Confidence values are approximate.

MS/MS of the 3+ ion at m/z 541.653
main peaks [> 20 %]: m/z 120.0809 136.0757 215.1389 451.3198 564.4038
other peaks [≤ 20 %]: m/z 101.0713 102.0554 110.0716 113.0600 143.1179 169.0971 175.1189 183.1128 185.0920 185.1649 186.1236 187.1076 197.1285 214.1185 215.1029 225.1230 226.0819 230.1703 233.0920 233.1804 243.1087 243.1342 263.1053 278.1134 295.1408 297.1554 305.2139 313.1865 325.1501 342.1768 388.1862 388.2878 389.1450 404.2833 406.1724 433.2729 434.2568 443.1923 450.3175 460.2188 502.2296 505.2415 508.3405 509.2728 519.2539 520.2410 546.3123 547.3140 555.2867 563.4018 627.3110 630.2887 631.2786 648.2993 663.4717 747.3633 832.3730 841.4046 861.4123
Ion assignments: y1 +K[TMTpro] 451.32; y2 +L 564.40; y3 +V 663.47; b2 +EI 243.13; b4 +YN 520.24; b5 +Q 648.30; b6 +V 747.36; b7 +N 861.41; b2-H2O 225.12; b3-H2O 388.19; b4-H2O 502.23; b5-H2O 630.29; b5-NH3 631.28; a1 102.06; a2 215.14; VN-CO internal 186.12; VN internal 214.12; NQ internal 243.11; YN internal 278.11; VNV internal 313.19; NQV internal 342.18; YNQ internal 406.17; YNQV internal 505.24; IYNQ internal 519.25; immonium Q 101.07; immonium Y 136.08; whole tag 305.21
What it could be: {"EIYNQVNVVLK[TMTpro]": "almost certain"}
PTMs: a TMTpro tag on K11
Backbone bonds with an ion: 8 of 10
Source protein: CYFIP-related Rac1 interactor B (CYRIB, Q9NUQ9)
Taxon: Homo sapiens
Neutral mass: 1621.937 Da

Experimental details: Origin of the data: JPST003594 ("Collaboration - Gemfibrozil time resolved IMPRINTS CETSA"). The sample was prepared from Homo sapiens. Time-resolved IMPRINTS-CETSA (thermal shift proteomics) study of PC3 prostate cancer cells treated with 1 mM gemfibrozil, to find proteins whose thermal stability changes over time after treatment. DMSO control and four treatment times (30 min, 2 h, 6 h, 12 h) in three biological replicates were TMT16-multiplexed per heating temperature and fractionated before LC-MS. Protease: trypsin. Instrument used: Q Exactive. Fragmentation used: HCD.